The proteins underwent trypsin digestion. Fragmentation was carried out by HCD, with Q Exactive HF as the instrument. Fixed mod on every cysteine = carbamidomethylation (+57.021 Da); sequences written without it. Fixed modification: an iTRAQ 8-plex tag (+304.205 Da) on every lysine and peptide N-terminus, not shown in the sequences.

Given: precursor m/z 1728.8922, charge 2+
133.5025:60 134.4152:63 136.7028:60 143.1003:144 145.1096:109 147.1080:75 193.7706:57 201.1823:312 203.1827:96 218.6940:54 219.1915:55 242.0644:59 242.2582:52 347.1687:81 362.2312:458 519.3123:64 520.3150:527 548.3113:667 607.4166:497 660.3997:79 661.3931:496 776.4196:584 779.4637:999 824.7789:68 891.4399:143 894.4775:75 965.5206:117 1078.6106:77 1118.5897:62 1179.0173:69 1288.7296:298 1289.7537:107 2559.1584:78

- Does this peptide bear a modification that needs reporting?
  Yes, report deamidation on N4.

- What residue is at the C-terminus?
  Lysine, symbol K.

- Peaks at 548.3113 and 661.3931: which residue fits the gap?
  Peak-to-peak difference 113.0818; matches leucine or isoleucine (L/I), residue mass 113.0841.

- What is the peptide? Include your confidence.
  GWIN(+0.98)DINETQNTTVNYPIIADGDRK
Match probability: 99%

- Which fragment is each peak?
  y2 (607.4166), y4 (779.4637), y5 (894.4775), y6 (965.5206), y7 (1078.6106), y9 (1288.7296), b1 (362.2312), b2 (548.3113), b3 (661.3931), b4 (776.4196), b5 (891.4399), a2 (520.3150)

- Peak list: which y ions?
  y2, y4, y5, y6, y7 and y9.

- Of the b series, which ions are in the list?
  b1, b2, b3, b4 and b5.

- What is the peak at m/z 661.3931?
  You are looking at b3 at m/z 661.3931, which corresponds to the first 3 residues (GWI), charge 1+.